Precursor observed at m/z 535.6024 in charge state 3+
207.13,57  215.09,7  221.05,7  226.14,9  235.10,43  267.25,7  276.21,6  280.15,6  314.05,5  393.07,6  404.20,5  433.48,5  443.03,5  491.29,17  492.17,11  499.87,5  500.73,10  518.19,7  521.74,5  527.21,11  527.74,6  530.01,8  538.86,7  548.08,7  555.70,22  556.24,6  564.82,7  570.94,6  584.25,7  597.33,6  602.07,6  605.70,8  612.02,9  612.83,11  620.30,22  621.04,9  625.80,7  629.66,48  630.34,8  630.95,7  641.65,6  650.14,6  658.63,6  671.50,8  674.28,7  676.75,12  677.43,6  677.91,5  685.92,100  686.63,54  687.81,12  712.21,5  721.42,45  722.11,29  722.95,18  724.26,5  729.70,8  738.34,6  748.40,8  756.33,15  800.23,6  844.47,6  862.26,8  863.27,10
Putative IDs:
  YAIEEHNKESKEK - 99%
PTMs: none; Molecular formula: C69H109N19O25; Calculated mass: 1603.7842 Da; Explained intensity: 45%; Bonds covered: 11 of 12; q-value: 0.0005; Measured neutral mass: 1603.785 Da
Fragment annotation:
207.13,57[a2]  215.09,7[none]  221.05,7[none]  226.14,9[none]  235.10,43[b2]  267.25,7[none]  276.21,6[y2]  280.15,6[none]  314.05,5[none]  393.07,6[none]  404.20,5[y3]  433.48,5[none]  443.03,5[none]  491.29,17[y4]  492.17,11[none]  499.87,5[none]  500.73,10[y8++]  518.19,7[none]  521.74,5[none]  527.21,11[none]  527.74,6[none]  530.01,8[none]  538.86,7[none]  548.08,7[none]  555.70,22[none]  556.24,6[none]  564.82,7[y9++]  570.94,6[none]  584.25,7[none]  597.33,6[none]  602.07,6[none]  605.70,8[none]  612.02,9[none]  612.83,11[none]  620.30,22[y5]  621.04,9[none]  625.80,7[none]  629.66,48[y10++]  630.34,8[none]  630.95,7[none]  641.65,6[none]  650.14,6[none]  658.63,6[none]  671.50,8[none]  674.28,7[none]  676.75,12[none]  677.43,6[none]  677.91,5[none]  685.92,100[y11++]  686.63,54[none]  687.81,12[none]  712.21,5[none]  721.42,45[y12++]  722.11,29[none]  722.95,18[none]  724.26,5[none]  729.70,8[b12++]  738.34,6[none]  748.40,8[y6]  756.33,15[none]  800.23,6[none]  844.47,6[y7-H2O]  862.26,8[none]  863.27,10[none]

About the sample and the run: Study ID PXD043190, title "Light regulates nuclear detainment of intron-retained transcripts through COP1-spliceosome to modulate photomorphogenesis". The material is from Arabidopsis thaliana. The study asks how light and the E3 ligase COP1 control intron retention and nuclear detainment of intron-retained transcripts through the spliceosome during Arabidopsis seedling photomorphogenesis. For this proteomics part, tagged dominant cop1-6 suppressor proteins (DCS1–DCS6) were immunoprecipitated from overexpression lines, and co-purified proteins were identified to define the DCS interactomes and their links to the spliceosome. Sample conditions: genotype: DCS6 overexpression (YFP tag); treatment: immunoprecipitation bait DCS6 (YFP tag). Protein digestion was performed with trypsin. Run on Orbitrap Fusion, fragmented with HCD. Expect fragment mass errors of up to 0.5 m/z.